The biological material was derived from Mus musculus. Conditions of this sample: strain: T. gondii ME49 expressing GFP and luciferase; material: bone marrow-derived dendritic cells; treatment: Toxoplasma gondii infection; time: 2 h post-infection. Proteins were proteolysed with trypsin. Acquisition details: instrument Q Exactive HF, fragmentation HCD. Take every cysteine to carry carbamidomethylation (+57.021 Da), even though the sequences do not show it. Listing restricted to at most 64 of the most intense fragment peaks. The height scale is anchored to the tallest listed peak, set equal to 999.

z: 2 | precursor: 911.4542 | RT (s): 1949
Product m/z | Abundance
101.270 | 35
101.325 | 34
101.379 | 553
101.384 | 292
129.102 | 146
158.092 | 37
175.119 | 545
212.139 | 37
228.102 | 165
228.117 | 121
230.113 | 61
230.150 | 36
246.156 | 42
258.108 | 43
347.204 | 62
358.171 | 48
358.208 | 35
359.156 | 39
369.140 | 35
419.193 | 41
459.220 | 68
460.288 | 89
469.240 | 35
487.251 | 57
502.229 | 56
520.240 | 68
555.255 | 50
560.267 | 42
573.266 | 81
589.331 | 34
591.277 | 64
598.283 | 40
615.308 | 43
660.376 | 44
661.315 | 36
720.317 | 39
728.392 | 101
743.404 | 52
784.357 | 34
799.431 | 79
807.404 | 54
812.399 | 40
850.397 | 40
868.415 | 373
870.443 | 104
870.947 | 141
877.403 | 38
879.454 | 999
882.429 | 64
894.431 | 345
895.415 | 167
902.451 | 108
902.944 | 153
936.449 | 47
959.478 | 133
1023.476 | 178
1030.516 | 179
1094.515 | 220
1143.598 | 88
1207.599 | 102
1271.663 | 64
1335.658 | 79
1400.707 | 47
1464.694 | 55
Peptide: KTQEQLASEM(ox)AELTAR, 99%
Modified residues: oxidation on M10
Calculated mass: 1820.8938 Da
Matched intensity: 54%
Bonds covered: 13 of 15
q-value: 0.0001
Protein: Moesin (Msn, P26041)
Location: 412-427
Protein's organism: Mus musculus
Precursor neutral mass: 1820.894 Da
Assignments: 879.454 -> precursor-CH4SO++; 175.119 -> y1; 1094.515 -> y10; 1030.516 -> y10-CH4SO; 1023.476 -> y9; 902.944 -> precursor-NH3++; 959.478 -> y9-CH4SO; 902.451 -> precursor-H2O++; 1207.599 -> y11; 728.392 -> b6; 460.288 -> y4; 1143.598 -> y11-CH4SO; 573.266 -> b10-NH3++; 799.431 -> b7; 1335.658 -> y12; 1271.663 -> y12-CH4SO; 347.204 -> y3; 487.251 -> b4; 1464.694 -> y13; 807.404 -> y7; 743.404 -> y7-CH4SO; 1400.707 -> y13-CH4SO; 936.449 -> y8; 615.308 -> b5; 246.156 -> y2; 598.283 -> b5-NH3; 359.156 -> int(TQE); 212.139 -> b2-H2O; 158.092 -> y1-NH3; 230.150 -> b2; 358.208 -> b3; 469.240 -> b4-H2O; 589.331 -> y5